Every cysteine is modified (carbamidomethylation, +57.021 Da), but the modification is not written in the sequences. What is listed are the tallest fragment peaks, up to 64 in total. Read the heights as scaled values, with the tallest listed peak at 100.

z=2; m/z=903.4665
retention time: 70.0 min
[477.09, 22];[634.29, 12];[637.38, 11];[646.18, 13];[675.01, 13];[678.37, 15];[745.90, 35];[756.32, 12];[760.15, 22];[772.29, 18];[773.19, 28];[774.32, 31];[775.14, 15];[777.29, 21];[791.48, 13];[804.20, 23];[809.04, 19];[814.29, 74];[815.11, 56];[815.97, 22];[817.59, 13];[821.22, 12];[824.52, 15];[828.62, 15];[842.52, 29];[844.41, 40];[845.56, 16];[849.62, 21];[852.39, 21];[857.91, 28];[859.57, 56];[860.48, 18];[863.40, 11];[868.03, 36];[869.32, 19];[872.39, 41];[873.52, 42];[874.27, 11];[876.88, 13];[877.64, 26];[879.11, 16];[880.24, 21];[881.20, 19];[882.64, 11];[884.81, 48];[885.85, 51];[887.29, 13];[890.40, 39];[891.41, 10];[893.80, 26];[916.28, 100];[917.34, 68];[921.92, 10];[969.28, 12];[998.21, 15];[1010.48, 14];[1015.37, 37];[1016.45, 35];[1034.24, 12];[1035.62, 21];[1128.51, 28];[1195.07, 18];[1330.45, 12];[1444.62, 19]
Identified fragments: y_9 = 916.28; y_9 13C = 917.34; y_8 = 859.57; b_8-H2O = 872.39; b_8 = 890.40; y_10 = 1015.37; b_7-NH3 = 774.32; y_11 = 1128.51; b_7-H2O = 773.19; y_4 = 477.09; b_14 = 1444.62; y_7 = 772.29; y_8 13C = 860.48; b_6 = 678.37; b_7-NH3 13C = 775.14; y_6 = 675.01; b_7 = 791.48; y_15^2+ = 817.59; b_10 = 1034.24; b_8 13C = 891.41
What it could be:
1) TAVENYLVGSPVVDSQK | 0.99
Theoretical neutral mass: 1804.9207 Da; Precursor error: -1.2 ppm; Intensity explained: 37%; Bond coverage: 9 of 16; Precursor neutral mass: 1804.918 Da; Order not fixed by the main ion series: T1-A2, V3-Y6, S15-K17

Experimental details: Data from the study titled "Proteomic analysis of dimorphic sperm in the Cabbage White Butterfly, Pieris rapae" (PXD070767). Taxonomy: Pieris rapae rapae. Sample conditions: health: wild-caught adult male. Digestion of the proteins employed trypsin. Instrument: Orbitrap Fusion Lumos, CID. Low-resolution MS/MS; allow 0.5 m/z on fragment masses.